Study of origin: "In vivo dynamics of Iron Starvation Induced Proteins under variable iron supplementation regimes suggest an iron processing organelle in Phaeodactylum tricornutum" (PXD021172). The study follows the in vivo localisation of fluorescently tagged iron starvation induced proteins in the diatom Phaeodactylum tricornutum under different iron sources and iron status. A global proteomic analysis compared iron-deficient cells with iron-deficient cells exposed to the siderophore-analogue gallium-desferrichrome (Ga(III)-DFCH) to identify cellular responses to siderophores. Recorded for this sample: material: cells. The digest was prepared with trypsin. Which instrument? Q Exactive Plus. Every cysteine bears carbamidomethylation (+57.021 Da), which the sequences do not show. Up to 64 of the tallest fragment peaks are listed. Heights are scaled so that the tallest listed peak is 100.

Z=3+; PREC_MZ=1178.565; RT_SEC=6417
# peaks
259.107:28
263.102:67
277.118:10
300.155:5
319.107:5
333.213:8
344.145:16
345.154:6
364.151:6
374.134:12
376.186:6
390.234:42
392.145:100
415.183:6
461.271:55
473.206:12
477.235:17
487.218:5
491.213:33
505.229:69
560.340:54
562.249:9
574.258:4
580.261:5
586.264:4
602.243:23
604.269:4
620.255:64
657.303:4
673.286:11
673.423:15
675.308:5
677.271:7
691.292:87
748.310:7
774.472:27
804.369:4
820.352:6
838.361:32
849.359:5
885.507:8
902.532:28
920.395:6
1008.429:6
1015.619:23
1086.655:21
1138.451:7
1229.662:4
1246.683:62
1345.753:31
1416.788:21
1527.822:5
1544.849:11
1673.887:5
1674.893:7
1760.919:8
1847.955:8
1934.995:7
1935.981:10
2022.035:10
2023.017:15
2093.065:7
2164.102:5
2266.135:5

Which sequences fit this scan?
(+42.01)-SFDLDAFCTGLTAASSSSEQAVCALQTIVAGVSK, near certain, 99%

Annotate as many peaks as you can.
b2-H2O (259.107), internal FD (263.102), b2 (277.118), internal LDA (300.155), internal CTG (319.107), y3 (333.213), internal DLD (344.145), a3 (364.151), b3-H2O (374.134), internal FDL (376.186), y4 (390.234), b3 (392.145), internal DLDA (415.183), y5 (461.271), a4 (477.235), b4-H2O (487.218), internal FDLD (491.213), b4 (505.229), y6 (560.340), b5-H2O (602.243), b5 (620.255), b6-H2O (673.286), y7 (673.423), b6 (691.292), y8 (774.472), b7-H2O (820.352), b7 (838.361), y9-NH3 (885.507), y9 (902.532), y10 (1015.619), y11 (1086.655), b10-H2O (1138.451), y12-NH3 (1229.662), y12 (1246.683), y13 (1345.753), y14 (1416.788), y15-NH3 (1527.822), y15 (1544.849), y16 (1673.887), y16 isotope (1674.893), y17 (1760.919), y18 (1847.955), y19 (1934.995), y21 (2093.065), y22 (2164.102)

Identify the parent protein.
Ammonium transporter (PHATRDRAFT_27877, B7G0Y4), residues 2 to 35.

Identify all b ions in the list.
b2, b3, b4, b5, b6 and b7.

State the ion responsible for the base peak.
At m/z 392.145 the ion is b3, which denotes the first 3 residues (SFD), charge 1+.